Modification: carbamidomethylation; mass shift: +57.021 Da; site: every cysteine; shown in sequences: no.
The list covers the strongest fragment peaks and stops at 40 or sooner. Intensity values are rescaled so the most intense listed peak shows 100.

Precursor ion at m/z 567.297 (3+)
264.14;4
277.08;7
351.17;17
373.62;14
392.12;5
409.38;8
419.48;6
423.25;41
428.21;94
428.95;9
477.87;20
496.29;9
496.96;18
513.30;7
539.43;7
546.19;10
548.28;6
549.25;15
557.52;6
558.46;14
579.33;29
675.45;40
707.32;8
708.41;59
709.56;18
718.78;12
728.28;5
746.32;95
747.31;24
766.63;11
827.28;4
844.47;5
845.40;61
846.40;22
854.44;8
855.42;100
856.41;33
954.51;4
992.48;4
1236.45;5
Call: ADM(ox)VIEAVFEDLSLK(+4), probability 0.99
PTMs: oxidation on M3 and a SILAC label on K15; Chemical formula: C75H118[2H]4N16O26S; Calculated monoisotopic mass: 1698.8688 Da; Share of listed intensity explained: 87%; Bonds covered: 9 of 14; Protein: Trifunctional enzyme subunit alpha, mitochondrial (HADHA, P40939); Location: 441-455; Taxon: Homo sapiens
Peak labels:
264.14  y2
351.17  y3
373.62  b7++
423.25  b8++
428.21  y7++
477.87  y8++
496.96  b9++
513.30  y9++
546.19  b5
579.33  y5
675.45  b12++
708.41  y6
709.56  y6 13C
718.78  b13++
728.28  b7-H2O
746.32  b7
747.31  b7 13C
766.63  b14-H2O++
827.28  b8-H2O
845.40  b8
846.40  b8 13C
855.42  y7
856.41  y7 13C
954.51  y8
992.48  b9
1236.45  b11

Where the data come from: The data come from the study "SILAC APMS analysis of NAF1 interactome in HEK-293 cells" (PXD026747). Sample species: Homo sapiens. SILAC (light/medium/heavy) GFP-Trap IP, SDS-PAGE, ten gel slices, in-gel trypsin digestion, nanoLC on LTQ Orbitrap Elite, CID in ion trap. Sample conditions: strain: Flp-In T-REx 293; material: cells; time: 3 h induction. Cleavage enzyme: trypsin. Measured on LTQ Orbitrap Elite. The fragment scans are low resolution (about ±0.5 m/z).